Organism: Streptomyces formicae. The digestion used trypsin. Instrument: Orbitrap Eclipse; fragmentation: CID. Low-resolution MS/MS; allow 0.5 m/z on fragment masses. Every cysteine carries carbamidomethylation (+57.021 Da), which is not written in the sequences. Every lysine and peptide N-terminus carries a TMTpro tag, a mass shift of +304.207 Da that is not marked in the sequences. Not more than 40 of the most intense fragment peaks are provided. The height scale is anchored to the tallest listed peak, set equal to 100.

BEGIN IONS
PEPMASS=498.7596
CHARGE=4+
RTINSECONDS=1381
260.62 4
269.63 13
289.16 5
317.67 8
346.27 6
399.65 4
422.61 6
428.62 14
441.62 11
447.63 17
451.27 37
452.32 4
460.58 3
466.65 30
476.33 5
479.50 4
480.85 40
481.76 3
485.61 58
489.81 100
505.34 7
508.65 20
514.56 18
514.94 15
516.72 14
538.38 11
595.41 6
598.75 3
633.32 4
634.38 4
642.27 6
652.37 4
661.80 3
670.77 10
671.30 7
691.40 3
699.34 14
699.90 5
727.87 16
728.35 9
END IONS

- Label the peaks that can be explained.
  y1 +K 451.27
y2 +S 538.38
y2 2+ 269.63
y3 +G 595.41
y4 +G 652.37
b12 3+ 428.62
b13 2+ +G 670.77
b13 3+ 447.63
b14 2+ +G 699.34
b14 3+ 466.65
b15 2+ +G 727.87
b15 3+ 485.61
y5-H2O 691.40
y1 13C 452.32

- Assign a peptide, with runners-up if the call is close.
  GSGGHGTHGSGSGGGSK (99%)

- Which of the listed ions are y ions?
  y1, y2, y3 and y4.